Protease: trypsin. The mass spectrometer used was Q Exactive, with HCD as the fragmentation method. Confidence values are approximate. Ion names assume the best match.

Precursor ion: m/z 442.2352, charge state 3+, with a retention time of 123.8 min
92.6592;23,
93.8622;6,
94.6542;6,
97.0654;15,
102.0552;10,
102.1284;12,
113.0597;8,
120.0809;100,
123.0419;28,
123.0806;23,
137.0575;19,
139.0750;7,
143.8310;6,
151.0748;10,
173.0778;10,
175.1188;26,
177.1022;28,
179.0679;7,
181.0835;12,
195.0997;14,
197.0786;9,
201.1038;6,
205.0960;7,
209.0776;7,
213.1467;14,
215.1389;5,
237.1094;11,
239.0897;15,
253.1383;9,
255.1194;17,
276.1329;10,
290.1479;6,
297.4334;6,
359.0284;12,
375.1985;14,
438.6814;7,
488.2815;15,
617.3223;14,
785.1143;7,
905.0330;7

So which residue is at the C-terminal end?
R = arginine.

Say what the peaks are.
175.1188: y1 +R
375.1985: y3 +AE
488.2815: y4 +L
617.3223: y5 +E
205.0960: b2 +GF
276.1329: b3 +A
177.1022: a2
290.1479: internal FAA
102.0552: immonium E
120.0809: immonium F

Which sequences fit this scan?
GFAAFLTELAER
Posterior probability: 0.99
Runners-up: n/a

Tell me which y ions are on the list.
y1, y3, y4 and y5.

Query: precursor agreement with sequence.
Calculation gives m/z 442.2347, hence an error of +1.1 ppm.

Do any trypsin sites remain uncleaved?
The peptide contains none.